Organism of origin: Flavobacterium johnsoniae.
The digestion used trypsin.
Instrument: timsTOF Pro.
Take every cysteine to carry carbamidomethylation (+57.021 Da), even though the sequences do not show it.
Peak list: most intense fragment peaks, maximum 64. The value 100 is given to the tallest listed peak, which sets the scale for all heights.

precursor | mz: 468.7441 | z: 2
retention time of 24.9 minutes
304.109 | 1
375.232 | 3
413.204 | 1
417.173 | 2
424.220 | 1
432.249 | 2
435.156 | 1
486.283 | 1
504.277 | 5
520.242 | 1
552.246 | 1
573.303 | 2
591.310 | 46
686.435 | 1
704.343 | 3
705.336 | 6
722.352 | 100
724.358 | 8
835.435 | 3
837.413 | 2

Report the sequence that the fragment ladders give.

Since the precursor at m/z 468.7441 has charge 2+, its neutral mass is 935.474 Da.

y ions read from the C-terminal end; the starting point is water plus a proton (19.018):
y 375.232: +356.214 = an unassigned stretch
y 504.277: +129.045 = E
y 591.310: +87.033 = S
y 722.352: +131.042 = M
y 835.435: +113.083 = L/I
Remainder from the last y ion to MH+: 101.05 = T

What the steps support is TLMSE<356.214>; they leave the rest open. L is written for L/I.

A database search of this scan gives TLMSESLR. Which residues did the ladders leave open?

Gap 356.214 -> SLR (356.217)
Calculated mass 935.475 Da; observed 935.474 Da.

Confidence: 0.99
Explained peaks:
375.232,y3
504.277,y4
591.310,y5
722.352,y6
835.435,y7
573.303,y5-H2O
704.343,y6-H2O
435.156,int MSES